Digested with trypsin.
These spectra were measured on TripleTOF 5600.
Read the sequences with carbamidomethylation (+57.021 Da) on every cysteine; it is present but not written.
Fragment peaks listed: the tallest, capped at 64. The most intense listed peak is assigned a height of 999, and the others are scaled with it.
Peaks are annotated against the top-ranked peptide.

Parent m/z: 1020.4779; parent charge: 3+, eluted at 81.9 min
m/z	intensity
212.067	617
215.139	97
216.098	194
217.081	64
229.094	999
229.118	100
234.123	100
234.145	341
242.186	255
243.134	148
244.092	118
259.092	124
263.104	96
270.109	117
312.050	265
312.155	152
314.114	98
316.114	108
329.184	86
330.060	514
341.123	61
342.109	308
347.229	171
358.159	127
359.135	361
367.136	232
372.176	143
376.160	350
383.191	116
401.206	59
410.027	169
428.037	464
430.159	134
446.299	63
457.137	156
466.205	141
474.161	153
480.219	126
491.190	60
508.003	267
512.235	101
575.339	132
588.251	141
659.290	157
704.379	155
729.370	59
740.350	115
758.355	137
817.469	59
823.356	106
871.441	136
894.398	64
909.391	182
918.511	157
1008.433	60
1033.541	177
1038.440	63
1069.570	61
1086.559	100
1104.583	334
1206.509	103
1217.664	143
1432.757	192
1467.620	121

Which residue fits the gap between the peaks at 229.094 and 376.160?
The peaks are 147.066 apart, matching phenylalanine (F) with residue mass 147.068.

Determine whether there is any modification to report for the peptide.
No modification to report.

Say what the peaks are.
ion	m/z
y(2)	234.145
y(3)	347.229
y(4)	446.299
y(5)	575.339
y(6)	704.379
y(7)	817.469
y(8)	918.511
y(9)	1033.541
y(10)	1104.583
y(11)	1217.664
y(13)	1432.757
b(2)	229.094
b(3)	376.160
b(4)	491.190
y(4)-NH3(2+)	215.139
y(10)-H2O	1086.559
b(2)-NH3	212.067
b(3)-NH3	359.135
b(4)-NH3	474.161
int. SQ	216.098
int. DT	217.081
int. DI	229.118
int. LK	242.186
int. LE	243.134
int. EN	244.092
int. EE	259.092
int. FD	263.104
int. AED	316.114
int. SQL	329.184
int. EDI	358.159
int. HND	367.136
int. LEE	372.176
int. LADT	401.206
int. DENA	430.159
int. HNDV	466.205
int. DIHN	480.219

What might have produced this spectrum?
1) NNFDENAEDIHNDVSQLADTLEEVLKS (prob. 99%)

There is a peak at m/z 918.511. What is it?
The peak at m/z 918.511 is assigned to y(8), which represents the last 8 residues (TLEEVLKS), charge 1+.